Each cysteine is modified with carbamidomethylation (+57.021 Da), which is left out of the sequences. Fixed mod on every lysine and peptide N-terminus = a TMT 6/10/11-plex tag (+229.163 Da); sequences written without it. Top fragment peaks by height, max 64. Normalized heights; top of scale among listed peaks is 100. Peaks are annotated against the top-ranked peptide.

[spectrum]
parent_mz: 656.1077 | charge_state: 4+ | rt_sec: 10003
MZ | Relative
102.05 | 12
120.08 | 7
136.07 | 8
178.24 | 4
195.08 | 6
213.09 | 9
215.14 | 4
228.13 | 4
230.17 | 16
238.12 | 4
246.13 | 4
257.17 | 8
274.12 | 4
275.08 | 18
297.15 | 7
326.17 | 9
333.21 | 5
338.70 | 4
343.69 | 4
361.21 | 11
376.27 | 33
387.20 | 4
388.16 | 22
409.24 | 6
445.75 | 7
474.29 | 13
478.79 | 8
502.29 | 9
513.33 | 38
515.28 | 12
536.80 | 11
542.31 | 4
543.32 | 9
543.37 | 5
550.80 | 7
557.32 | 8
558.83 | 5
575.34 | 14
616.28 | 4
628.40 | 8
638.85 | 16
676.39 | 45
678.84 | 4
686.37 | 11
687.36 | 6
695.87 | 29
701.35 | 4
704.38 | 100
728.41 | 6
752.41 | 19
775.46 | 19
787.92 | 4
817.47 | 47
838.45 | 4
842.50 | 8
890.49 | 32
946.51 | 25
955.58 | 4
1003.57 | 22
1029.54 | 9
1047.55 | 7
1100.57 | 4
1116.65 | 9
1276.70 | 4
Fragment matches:
immonium E 102.05
immonium Y 136.07
internal LT 215.14
internal IN 228.13
tag ion 230.17
internal CL-CO 246.13
y2++ 257.17
internal CL 274.12
internal NC 275.08
a1 333.21
y3++ 338.70
b1 361.21
y1 376.27
internal CLI 387.20
internal INC 388.16
y5++ 445.75
b2 474.29
y6++ 502.29
y2 513.33
y7++ 558.83
b3 575.34
y8++ 638.85
y3 676.39
b4-H2O 686.37
y9-NH3++ 687.36
y9++ 695.87
b4 704.38
y10++ 752.41
y4 775.46
y11++ 787.92
b5 817.47
y12++ 838.45
y5 890.49
b6 946.51
y6 1003.57
b7-H2O 1029.54
b7 1047.55
b8-H2O 1100.57
y7 1116.65
y8 1276.70
Matches:
* MLTELETAINCLIDVYHK, very strong, 99%
PTMs: only the fixed ones | Calculated monoisotopic mass: 2620.4010 Da | Error: +0.3 ppm | Share of listed intensity explained: 81% | Cleavages seen: 17 of 17 | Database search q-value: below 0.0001 | From protein: Protein S100 (S100A8, A0ABI7WQM1) | Organism: Felis catus | Neutral mass: 2620.402 Da | Order not fixed by the main ion series: none

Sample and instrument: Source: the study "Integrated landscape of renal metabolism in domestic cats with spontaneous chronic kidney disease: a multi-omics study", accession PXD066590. Organism: Felis catus. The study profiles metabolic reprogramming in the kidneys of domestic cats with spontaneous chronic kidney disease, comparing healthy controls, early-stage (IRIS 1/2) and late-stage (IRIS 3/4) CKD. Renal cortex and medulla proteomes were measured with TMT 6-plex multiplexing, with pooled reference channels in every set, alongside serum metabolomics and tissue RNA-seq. Proteolysis was carried out with trypsin. Instrument used: Orbitrap Fusion Lumos.